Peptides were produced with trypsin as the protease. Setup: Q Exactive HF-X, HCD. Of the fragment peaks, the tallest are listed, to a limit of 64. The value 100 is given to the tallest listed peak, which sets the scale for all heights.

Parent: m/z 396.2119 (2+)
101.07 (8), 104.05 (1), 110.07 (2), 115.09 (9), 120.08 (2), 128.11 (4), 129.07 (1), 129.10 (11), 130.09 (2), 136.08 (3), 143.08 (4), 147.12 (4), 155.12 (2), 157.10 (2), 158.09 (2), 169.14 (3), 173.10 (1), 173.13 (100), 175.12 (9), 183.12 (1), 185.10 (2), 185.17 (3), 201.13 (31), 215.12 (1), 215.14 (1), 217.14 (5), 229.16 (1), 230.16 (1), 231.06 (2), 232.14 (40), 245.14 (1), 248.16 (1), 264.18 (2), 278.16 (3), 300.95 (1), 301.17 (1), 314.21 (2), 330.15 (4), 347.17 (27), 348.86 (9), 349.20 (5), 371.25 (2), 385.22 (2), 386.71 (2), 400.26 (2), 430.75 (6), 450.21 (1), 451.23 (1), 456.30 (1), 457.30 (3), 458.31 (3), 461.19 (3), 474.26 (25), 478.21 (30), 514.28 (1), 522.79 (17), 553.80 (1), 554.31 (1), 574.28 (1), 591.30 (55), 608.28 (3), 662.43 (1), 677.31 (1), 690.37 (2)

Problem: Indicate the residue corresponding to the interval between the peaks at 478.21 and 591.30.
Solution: With a residue mass of 113.08, leucine or isoleucine (L/I) matches the gap of 113.09.

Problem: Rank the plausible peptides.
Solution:
#1 TVIMN[+0.9840]GR, 99%

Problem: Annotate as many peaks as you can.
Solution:
175.12,y1
232.14,y2
347.17,y3
478.21,y4
591.30,y5
690.37,y6
201.13,b2
314.21,b3
158.09,y1-NH3
215.12,y2-NH3
330.15,y3-NH3
461.19,y4-NH3
574.28,y5-NH3
183.12,b2-H2O
173.13,a2
217.14,int IM-CO
245.14,int IM
104.05,immonium M

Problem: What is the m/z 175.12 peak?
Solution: Peak m/z 175.12 -> y1: the last residue (R), charge 1+.